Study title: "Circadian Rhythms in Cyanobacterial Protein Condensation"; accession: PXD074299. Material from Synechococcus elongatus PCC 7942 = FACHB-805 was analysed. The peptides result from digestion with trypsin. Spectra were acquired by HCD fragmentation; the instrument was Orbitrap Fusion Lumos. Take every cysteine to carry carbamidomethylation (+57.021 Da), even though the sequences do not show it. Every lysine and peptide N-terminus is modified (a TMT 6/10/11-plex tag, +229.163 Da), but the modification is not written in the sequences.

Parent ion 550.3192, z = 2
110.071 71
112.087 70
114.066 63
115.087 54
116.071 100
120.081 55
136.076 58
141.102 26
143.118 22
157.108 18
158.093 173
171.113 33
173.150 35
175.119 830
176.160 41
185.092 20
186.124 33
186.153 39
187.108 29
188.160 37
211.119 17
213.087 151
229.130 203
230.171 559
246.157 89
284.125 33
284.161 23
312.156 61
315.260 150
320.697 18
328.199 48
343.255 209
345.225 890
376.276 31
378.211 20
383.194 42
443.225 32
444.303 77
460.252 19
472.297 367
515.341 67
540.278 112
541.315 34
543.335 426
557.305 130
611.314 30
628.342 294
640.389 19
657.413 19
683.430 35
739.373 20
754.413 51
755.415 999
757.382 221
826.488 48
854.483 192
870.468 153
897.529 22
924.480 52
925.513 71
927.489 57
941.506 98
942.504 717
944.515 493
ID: LEAPDVAR
ID confidence: 0.99
Not ruled out: none
PTMs: only the fixed ones
Chemical formula: C45[13C]4H83N12[15N]O15
Mass error: +0.2 ppm
Explained intensity: 74%
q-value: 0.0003
Protein match: tRNA threonylcarbamoyladenosine biosynthesis protein TsaE (Synpcc7942_0387, Q31RA0)
Location: 81-88
Organism: Synechococcus elongatus
Observed mass: 1098.624 Da
Assignments: 112.087 -> imm. R-NH3; 143.118 -> internal-VA-CO; 157.108 -> y1-H2O; 158.093 -> y1-NH3; 171.113 -> internal-VA; 175.119 -> y1; 185.092 -> internal-PD-CO; 213.087 -> internal-PD; 229.130 -> y2-NH3; 230.171 -> cleaved tag; 246.157 -> y2; 284.125 -> internal-APD; 312.156 -> internal-PDV; 315.260 -> a1; 328.199 -> y3-NH3; 343.255 -> b1; 345.225 -> y3; 383.194 -> internal-APDV; 443.225 -> y4-NH3; 444.303 -> a2; 460.252 -> y4; 472.297 -> b2; 515.341 -> a3; 540.278 -> y5-NH3; 541.315 -> parent-H2O 2+; 543.335 -> b3; 557.305 -> y5; 611.314 -> y6-NH3; 628.342 -> y6; 640.389 -> b4; 739.373 -> y7-H2O; 755.415 -> b5; 757.382 -> y7; 826.488 -> a6; 854.483 -> b6; 897.529 -> a7; 925.513 -> b7